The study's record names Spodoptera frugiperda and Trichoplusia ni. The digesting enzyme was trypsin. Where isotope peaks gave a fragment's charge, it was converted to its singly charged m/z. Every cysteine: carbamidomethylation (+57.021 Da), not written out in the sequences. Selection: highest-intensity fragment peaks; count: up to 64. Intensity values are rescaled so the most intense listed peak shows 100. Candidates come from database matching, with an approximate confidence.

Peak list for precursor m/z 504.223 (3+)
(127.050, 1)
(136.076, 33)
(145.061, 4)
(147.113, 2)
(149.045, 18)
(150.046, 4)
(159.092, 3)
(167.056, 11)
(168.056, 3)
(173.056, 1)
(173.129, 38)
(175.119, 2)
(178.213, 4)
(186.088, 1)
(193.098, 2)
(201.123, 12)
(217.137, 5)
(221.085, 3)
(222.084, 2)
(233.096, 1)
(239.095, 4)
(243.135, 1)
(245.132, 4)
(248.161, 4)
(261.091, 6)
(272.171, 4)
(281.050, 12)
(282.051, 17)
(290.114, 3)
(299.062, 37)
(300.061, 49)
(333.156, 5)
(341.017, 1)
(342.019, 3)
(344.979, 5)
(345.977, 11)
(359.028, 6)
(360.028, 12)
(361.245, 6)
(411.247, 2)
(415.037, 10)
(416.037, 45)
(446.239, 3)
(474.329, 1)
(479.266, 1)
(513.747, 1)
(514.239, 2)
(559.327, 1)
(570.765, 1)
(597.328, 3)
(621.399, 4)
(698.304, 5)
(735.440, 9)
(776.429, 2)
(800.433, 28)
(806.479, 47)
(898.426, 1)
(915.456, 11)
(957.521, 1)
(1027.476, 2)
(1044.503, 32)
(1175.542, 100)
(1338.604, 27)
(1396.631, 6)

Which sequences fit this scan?
DGYMEDWWRPR 0.99

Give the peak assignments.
[(1175.542, "y8"), (136.076, "imm Y"), (1044.503, "y7"), (800.433, "y5"), (1338.604, "y9"), (915.456, "y6"), (272.171, "y2"), (145.061, "a2"), (159.092, "imm W"), (597.328, "y4-NH3"), (514.239, "y7-NH3 2+"), (1027.476, "y7-NH3"), (411.247, "y3-NH3"), (175.119, "y1"), (173.056, "b2"), (513.747, "y7-H2O 2+"), (898.426, "y6-NH3")]